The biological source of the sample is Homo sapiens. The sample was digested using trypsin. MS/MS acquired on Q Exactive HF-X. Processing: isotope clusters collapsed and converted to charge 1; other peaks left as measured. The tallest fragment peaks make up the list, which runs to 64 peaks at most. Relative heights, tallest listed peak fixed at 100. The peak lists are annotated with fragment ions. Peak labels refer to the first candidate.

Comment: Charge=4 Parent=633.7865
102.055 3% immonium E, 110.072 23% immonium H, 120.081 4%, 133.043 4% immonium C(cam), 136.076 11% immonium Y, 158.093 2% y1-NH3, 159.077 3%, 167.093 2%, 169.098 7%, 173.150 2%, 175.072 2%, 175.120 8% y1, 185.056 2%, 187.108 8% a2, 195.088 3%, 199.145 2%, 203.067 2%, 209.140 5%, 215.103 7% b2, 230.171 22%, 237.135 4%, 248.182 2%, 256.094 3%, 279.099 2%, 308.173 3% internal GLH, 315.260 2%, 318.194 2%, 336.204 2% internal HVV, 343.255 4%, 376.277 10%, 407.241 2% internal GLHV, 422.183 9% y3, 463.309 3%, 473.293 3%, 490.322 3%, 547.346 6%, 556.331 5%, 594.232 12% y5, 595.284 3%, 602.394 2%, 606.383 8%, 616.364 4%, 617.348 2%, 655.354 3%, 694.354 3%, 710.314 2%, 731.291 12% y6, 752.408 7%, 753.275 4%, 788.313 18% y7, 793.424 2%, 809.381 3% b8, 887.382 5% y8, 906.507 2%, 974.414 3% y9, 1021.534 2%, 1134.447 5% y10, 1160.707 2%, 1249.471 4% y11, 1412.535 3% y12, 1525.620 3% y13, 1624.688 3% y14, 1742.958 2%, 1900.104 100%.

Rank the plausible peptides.
VDSAEGLHVVLYDC(+57.02)SVGHGDC(+57.02)SR
Conf.: 99%

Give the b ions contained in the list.
b2 and b8.

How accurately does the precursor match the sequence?
Against the calculated m/z of 633.7865, the error is 0.0 ppm.

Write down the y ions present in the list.
y1, y3, y5, y6, y7, y8, y9, y10, y11, y12, y13 and y14.

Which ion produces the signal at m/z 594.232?
The ion observed at m/z 594.232 is y5. It represents the last 5 residues (GDCSR), charge 1+.